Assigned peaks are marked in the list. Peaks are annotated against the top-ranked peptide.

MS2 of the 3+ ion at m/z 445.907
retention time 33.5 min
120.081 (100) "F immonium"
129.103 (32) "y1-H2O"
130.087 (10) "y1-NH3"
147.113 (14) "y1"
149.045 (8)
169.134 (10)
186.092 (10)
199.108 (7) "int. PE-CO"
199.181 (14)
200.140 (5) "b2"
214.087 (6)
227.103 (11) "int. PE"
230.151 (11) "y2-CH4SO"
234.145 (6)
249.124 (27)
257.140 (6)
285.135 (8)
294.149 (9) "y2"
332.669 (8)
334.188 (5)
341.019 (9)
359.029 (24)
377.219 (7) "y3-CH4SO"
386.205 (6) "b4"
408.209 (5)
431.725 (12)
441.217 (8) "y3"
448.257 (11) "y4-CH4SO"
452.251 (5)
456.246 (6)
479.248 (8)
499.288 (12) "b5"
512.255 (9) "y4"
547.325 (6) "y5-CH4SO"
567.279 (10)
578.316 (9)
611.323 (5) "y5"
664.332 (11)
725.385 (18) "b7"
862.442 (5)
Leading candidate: AKGEIPEVAFM(ox)K [firm]
Molecular formula: C60H98N14O18S
Backbone bonds with an ion: 8 of 11
Source protein: Nuclear RNA export factor 1 (NXF1, Q9UBU9)
Location: 608-619
Taxon: Homo sapiens
Measured neutral mass: 1334.699 Da

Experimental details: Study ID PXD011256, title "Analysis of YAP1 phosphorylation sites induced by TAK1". The biological source of the sample is Homo sapiens. Experimental condition: strain: HEK293T; material: cells; genotype: Flag-YAP with HA-TAK1 overexpression; extract: anti-Flag immunoprecipitate (YAP). Digestion was done with trypsin. Mass spectrometer: LTQ Orbitrap Elite. Fragmentation method: HCD.